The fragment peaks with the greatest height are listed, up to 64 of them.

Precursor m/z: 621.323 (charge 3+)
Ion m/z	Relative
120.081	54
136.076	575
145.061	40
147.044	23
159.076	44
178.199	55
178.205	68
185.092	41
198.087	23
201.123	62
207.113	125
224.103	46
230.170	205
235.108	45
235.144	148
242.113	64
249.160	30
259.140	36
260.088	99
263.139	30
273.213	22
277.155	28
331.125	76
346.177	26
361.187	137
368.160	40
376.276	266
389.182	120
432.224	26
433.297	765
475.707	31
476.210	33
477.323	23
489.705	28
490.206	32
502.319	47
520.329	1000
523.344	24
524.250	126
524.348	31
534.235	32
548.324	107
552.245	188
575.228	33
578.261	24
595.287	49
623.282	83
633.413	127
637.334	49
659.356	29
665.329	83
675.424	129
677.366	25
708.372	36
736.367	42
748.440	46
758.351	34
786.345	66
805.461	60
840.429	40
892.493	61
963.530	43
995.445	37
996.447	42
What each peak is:
y1 +K[+229.1629]: 376.276
y2 +G: 433.297
y3 +S: 520.329
y4 +I: 633.413
y5 +D: 748.440
y6 +G: 805.461
y7 +S: 892.493
y8 +A: 963.530
b2 +YA: 235.108
b5 +PSG: 476.210
b6 +F: 623.282
b7 +Y: 786.345
y3-18: 502.319
a2: 207.113
a6: 595.287
a7: 758.351
int(SG): 145.061
int(AS): 159.076
int(PS): 185.092
int(IS): 201.123
int(PSG-18): 224.103
int(PSG): 242.113
int(YI-28): 249.160
int(SGD): 260.088
int(YI): 277.155
int(ASGD): 331.125
int(GFY): 368.160
int(PSGF): 389.182
int(PSGFY): 552.245
int(PSGFYI): 665.329
imm. F: 120.081
imm. Y: 136.076
tag ion: 230.170
Candidate sequences:
* YAPSGFYIASGDISGK[+229.1629] (99%)
Mods: a TMT 6/10/11-plex tag on K16; Chemical formula: C83[13C]4H129N18[15N]O26; Theoretical neutral mass: 1860.9461 Da; Explained intensity: 75%; Cleavages seen: 12 of 15; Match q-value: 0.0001; Protein match: WD repeat-containing protein 1 (Wdr1, O88342); Position in protein: 66-81; Taxon: Mus musculus; Measured neutral mass: 1860.947 Da; Residues whose order the peaks leave open: Y1-A2, P3-G5

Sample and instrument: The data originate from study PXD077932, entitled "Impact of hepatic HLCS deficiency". The sample analysed here came from Mus musculus. Conditions of this sample: run type: fraction series; material: liver; genotype: Hlcs floxed; time: 24 h fasted; tmt mix: eGFP-injected control and iCre-injected Hlcs liver knockout; fraction: 1. The digestion used trypsin. Acquisition: HCD on Orbitrap Fusion Lumos.